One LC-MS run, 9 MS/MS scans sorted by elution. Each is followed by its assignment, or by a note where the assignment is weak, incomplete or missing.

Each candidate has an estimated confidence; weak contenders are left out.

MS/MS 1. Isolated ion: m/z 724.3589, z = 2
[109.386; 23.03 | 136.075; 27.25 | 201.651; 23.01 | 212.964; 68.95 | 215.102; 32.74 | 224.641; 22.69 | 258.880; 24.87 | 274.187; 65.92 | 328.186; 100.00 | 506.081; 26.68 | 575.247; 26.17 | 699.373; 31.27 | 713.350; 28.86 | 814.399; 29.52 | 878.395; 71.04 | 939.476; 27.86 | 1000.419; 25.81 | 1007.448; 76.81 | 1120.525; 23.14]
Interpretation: VDILEN[Deamidated]QVM[Oxidation]DVR 50%; or VDLLEN[Deamidated]QVM[Oxidation]DVR 20%; or VDILENQ[Deamidated]VM[Oxidation]DVR 15%
Fragment annotation (first sequence): b3 328.186, y8 1007.448, y7 878.395, y2 274.187, b2 215.102, y6-CH4SO 699.373, y7-CH4SO 814.399, y9 1120.525

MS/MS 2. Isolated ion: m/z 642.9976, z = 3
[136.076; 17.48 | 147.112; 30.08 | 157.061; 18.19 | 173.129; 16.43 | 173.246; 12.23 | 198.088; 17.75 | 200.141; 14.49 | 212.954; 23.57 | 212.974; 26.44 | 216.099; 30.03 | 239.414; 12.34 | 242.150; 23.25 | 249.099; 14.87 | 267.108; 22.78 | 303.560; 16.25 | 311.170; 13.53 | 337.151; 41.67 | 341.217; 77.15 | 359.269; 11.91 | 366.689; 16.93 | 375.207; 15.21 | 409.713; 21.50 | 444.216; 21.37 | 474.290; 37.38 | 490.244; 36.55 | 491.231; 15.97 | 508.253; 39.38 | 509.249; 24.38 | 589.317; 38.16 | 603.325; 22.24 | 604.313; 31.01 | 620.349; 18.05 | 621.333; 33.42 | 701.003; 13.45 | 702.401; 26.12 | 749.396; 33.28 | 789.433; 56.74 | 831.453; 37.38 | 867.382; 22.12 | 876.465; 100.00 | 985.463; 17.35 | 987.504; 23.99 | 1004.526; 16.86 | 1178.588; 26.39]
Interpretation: Q[Deamidated]HLQIQSSQSSLDDVIK 98%
Monoisotopic mass: 1925.9694 Da
Fragment annotation: y8 876.465, y7 789.433, b4 508.253, y5 589.317, y4 474.290, b4-H2O 490.244, b5 621.333, b6 749.396, b5-NH3 604.313, y1 147.112, internal QS 216.099, y11 1178.588, y6 702.401, y9-NH3 987.504, internal LQ 242.150, b2 267.108, b5-H2O 603.325, b7-H2O 2+ 409.713, internal QS-H2O 198.088, b6-NH3 2+ 366.689, y9 1004.526, b4-NH3 491.231, b6 2+ 375.207, b2-H2O 249.099, b5 2+ 311.170, y3 359.269

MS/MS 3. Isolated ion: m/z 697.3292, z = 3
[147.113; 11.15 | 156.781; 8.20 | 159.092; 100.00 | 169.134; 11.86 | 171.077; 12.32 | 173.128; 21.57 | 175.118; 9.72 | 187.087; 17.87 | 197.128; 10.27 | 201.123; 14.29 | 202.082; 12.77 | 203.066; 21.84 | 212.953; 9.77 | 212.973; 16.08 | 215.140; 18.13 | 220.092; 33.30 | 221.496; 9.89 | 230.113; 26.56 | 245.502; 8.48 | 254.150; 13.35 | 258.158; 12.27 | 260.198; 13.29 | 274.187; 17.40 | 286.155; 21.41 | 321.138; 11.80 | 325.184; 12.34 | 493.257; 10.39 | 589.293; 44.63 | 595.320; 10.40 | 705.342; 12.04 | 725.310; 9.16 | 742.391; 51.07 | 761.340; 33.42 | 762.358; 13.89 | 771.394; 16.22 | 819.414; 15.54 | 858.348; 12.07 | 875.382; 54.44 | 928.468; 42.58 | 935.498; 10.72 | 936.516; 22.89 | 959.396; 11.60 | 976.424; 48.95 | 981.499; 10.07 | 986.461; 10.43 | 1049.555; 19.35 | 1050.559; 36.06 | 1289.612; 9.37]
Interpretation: KPSNPAFWWTNGN[Deamidated]GEEVR 98%
Monoisotopic mass: 2088.9654 Da
Fragment annotation: W immonium 159.092, y8 875.382, b7 742.391, y9 976.424, y5 589.293, b8 928.468, y7 761.340, y2 274.187, internal SN 202.082, y8-NH3 858.348, y9-NH3 959.396, b6 595.320, y1 175.118

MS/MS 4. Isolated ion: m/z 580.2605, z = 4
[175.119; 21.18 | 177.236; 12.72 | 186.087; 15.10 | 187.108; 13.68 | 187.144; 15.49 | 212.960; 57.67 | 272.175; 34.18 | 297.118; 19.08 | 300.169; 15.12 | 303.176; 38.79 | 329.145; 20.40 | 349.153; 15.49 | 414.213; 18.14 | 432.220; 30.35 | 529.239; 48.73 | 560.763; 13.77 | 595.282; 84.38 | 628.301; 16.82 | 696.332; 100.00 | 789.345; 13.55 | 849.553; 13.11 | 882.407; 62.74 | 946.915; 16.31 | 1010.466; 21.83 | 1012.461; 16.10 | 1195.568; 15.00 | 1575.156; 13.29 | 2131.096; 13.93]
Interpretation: WINDVEDSYGQQWTYEQR isolated at M+1 99%
Monoisotopic mass: 2316.0083 Da
Fragment annotation: y5 696.332, y4 595.282, y6 882.407, b4 529.239, y2 303.176, a2 272.175, y3 432.220, y7 1010.466, y1 175.119, internal NDV 329.145, b3 414.213, b5 628.301, b2 300.169, internal GQ 186.087, y8-H2O 2+ 560.763

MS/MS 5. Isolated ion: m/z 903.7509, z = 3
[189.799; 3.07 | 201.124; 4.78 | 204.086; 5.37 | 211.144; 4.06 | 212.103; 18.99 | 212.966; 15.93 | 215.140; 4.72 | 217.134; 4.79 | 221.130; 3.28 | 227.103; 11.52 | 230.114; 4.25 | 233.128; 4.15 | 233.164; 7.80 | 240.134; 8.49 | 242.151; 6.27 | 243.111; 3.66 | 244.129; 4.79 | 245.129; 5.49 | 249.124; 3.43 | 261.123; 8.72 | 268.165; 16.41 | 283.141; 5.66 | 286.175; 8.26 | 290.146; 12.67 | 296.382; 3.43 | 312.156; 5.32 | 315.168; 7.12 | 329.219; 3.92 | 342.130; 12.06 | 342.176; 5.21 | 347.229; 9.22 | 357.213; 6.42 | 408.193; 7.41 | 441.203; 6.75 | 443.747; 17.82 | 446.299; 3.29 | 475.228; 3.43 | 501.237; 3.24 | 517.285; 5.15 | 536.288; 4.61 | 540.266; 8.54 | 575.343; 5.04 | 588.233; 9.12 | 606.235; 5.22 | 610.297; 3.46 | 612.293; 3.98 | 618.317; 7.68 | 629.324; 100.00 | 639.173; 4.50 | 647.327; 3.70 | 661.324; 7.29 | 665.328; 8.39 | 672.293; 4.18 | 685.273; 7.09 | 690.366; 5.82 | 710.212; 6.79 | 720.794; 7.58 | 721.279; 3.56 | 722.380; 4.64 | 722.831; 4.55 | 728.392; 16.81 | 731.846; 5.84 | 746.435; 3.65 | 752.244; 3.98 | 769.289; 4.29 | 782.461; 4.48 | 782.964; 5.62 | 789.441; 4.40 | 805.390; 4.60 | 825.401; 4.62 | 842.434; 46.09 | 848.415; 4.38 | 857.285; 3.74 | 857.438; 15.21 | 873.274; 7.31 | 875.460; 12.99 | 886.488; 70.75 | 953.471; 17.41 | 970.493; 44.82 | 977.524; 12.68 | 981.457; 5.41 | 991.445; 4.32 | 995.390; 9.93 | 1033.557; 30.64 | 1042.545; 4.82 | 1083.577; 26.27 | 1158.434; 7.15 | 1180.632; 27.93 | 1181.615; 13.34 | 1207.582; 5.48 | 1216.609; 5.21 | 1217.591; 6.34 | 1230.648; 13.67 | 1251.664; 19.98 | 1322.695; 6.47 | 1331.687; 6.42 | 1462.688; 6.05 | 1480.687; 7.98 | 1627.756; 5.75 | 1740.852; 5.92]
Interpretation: ATIANM[Oxidation]C[Trioxidation]PEYGATAAFFPVDEVSIK 85%
Monoisotopic mass: 2708.2350 Da
Fragment annotation: y8 886.488, y9 1033.557, y10 1180.632, y11 1251.664, internal GAT-H2O 212.103, y8 2+ 443.747, b3-H2O 268.165, b9 995.390, y3 347.229, internal PVDEV 540.266, b3 286.175, b10 1158.434, internal ATAA 315.168, y12 1322.695, b4 357.213, y6 690.366, internal PVD 312.156, y9 2+ 517.285, y5 575.343, internal ATA 244.129, y4-NH3 2+ 215.140, y7 789.441, b7 769.289, internal GAT 230.114, y3-H2O 329.219, y4 446.299

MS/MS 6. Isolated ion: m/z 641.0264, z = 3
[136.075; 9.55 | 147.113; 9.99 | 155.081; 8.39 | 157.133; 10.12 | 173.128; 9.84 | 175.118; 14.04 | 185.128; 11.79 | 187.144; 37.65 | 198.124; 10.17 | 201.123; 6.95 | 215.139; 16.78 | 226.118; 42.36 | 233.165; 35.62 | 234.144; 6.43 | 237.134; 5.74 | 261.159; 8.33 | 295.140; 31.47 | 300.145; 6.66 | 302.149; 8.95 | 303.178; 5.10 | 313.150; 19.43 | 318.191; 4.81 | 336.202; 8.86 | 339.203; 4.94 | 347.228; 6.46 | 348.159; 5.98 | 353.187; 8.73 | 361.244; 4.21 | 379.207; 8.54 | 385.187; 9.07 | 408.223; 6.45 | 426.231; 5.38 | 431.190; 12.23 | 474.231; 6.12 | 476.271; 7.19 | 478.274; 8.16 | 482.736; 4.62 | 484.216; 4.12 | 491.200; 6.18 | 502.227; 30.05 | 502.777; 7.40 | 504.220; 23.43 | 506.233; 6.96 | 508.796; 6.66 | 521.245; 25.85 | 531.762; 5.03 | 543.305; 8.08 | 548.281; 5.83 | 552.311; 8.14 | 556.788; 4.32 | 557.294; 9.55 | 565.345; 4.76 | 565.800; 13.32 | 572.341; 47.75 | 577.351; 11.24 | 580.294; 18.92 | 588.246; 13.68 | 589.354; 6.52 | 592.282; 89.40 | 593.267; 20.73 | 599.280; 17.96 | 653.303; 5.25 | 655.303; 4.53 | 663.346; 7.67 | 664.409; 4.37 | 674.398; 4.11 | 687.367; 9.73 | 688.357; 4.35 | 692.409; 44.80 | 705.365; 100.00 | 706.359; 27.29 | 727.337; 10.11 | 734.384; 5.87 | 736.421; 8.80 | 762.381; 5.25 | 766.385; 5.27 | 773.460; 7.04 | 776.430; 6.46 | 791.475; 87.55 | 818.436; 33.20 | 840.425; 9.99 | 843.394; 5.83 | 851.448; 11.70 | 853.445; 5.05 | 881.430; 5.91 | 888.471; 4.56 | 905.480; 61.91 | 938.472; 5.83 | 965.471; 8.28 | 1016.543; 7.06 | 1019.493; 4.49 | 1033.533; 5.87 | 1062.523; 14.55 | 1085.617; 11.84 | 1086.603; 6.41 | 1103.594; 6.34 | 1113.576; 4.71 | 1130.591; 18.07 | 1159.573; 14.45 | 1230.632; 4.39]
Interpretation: TLLQHVVPQSLLAW[Dioxidation]QR 90%
Monoisotopic mass: 1920.0581 Da
Fragment annotation: y5 705.365, y4 592.282, b7 791.475, y7 905.480, b6 692.409, internal PQ 226.118, a2 187.144, internal PQS-H2O 295.140, y3 521.245, y3-NH3 504.220, internal PQS 313.150, y9 1130.591, b2 215.139, y1 175.118, y9 2+ 565.800, internal LA 185.128, internal PQ-CO 198.124, internal LA-CO 157.133, internal SL-CO 173.128, internal HVV 336.202, y5 2+ 353.187, internal LQH 379.207, internal LQHV 478.274, b10 2+ 552.311, b10-H2O 2+ 543.305, b7-H2O 773.460, internal SL 201.123, b9 2+ 508.796, y8 1033.533, internal HV 237.134, internal PQSL 426.231, y2 303.178, a6 664.409, b6-H2O 674.398

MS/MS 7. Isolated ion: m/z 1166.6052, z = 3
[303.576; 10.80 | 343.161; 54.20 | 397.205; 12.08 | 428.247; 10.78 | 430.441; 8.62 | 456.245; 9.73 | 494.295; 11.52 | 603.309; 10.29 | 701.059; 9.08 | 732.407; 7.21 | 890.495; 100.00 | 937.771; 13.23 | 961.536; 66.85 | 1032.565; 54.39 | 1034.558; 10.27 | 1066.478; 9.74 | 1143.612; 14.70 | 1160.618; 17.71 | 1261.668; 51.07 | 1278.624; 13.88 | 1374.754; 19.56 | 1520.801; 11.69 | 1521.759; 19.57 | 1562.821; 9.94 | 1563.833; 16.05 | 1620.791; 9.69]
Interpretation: LDNLPQFC[Propionamide]GPHIDVISLGMLTQAAPALDFSLK isolated at M+2 90%
Monoisotopic mass: 3494.7942 Da
Fragment annotation: y8 890.495, y9 961.536, y10 1032.565, b3 343.161, y12 1261.668, y13 1374.754, y11 1160.618, y15 iso1 1563.833, y11-NH3 1143.612, internal PALD 397.205, y28 2+ 1520.801, y4 494.295, a4 428.247, y15 1562.821, b4 456.245, b14 1620.791

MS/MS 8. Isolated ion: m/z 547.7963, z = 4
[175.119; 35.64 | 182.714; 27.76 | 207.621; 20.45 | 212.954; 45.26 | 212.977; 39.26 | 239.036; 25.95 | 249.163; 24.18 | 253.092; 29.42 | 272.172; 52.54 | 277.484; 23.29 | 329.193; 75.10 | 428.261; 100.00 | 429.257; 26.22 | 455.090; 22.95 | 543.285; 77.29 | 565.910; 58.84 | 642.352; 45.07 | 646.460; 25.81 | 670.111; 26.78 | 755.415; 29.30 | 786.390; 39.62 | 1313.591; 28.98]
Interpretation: FHSVPAFVLATDFLVDVPGR isolated at M+1 90%
Monoisotopic mass: 2186.1524 Da
Fragment annotation: y4 428.261, y5 543.285, y3 329.193, y6 642.352, b7 786.390, y1 175.119

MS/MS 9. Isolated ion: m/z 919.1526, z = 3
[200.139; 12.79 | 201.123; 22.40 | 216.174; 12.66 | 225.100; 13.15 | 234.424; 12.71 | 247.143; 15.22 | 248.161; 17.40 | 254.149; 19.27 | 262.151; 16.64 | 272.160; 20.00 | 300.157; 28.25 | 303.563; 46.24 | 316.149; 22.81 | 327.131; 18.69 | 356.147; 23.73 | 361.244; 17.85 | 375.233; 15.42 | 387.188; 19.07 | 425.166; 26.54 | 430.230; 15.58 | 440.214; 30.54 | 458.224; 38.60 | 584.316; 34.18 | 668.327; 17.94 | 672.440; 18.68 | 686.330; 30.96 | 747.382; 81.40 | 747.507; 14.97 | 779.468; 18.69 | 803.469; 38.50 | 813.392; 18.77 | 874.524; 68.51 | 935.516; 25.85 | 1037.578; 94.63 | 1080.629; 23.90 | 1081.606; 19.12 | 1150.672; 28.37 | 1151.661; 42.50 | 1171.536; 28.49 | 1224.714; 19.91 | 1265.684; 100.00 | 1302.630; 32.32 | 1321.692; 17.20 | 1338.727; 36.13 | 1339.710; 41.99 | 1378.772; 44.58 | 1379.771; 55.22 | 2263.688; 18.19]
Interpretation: HSLFVYPEESLINGSSTLFSALLTK isolated at M+2 85%; or HSLFVYPEESLIN[Deamidated]GSSTLFSALLTK isolated at M+1 5%
Either deamidation, or the instrument picked a heavier isotope.
Monoisotopic mass: 2752.4323 Da
Fragment annotation (first sequence): b6 747.382, y13 1338.727, b5 584.316, b11 1302.630, b10-H2O 1171.536, y10 1080.629, internal PEE 356.147, internal SAL 272.160, internal SAL-H2O 254.149, y7 779.468, y3 361.244, y2 248.161, y13-NH3 1321.692, b2 225.100

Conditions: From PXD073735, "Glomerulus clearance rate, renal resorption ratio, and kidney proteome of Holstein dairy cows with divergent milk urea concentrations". Organism of origin: Bos taurus. Sample details: strain: German Holstein; material: kidney cortex and medulla; medium: total mixed ration, 15% crude protein. Cleavage enzyme: trypsin. Instrument: Q Exactive HF.